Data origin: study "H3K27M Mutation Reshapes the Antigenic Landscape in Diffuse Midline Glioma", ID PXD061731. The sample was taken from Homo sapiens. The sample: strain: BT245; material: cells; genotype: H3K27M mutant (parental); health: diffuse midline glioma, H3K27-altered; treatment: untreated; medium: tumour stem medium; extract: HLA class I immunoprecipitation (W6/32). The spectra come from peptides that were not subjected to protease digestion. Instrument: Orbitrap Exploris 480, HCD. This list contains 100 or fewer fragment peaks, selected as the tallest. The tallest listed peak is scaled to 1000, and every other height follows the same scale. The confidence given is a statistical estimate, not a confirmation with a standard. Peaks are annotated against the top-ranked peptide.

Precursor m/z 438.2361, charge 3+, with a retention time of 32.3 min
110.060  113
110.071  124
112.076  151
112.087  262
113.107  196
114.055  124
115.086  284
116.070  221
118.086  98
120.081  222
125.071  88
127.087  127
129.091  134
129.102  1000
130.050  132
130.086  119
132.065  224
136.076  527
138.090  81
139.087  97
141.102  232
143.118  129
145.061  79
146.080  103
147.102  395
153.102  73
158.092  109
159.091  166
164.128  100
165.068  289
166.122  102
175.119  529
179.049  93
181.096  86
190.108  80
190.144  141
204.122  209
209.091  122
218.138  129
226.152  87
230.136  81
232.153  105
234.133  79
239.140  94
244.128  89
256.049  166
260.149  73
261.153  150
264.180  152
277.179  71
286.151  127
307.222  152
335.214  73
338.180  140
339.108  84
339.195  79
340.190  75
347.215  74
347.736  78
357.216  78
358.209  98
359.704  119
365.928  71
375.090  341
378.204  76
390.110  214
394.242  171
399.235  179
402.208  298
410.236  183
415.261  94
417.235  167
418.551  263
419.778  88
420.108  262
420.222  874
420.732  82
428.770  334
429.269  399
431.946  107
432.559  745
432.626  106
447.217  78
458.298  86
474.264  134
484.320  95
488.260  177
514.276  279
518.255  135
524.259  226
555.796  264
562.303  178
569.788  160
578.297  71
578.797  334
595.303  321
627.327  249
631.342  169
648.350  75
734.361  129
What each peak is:
175.119,y1+
338.180,y2+
524.259,y3+
595.303,y4+
514.276,y7++
578.797,y8++
286.151,b2+
399.235,b3+
562.303,b4+
359.704,b5++
488.260,b7++
569.788,b8++
158.092,y1-NH3+
432.559,precursor-NH3+++
112.087,imm(R-NH3)
136.076,imm(Y)
159.091,imm(W)
Top hit: RELYRAWYR
Certainty: 99%
Alternatives: none
Mods: none | Calculated monoisotopic mass: 1311.6836 Da | Error: +2.2 ppm | Explained intensity: 25% | Backbone bonds with an ion: 8 of 8 | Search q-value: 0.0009 | Protein: NADH dehydrogenase [ubiquinone] 1 alpha subcomplex subunit 6 (NDUFA6, P56556) | Precursor neutral mass: 1311.686 Da | Residues whose order the peaks leave open: none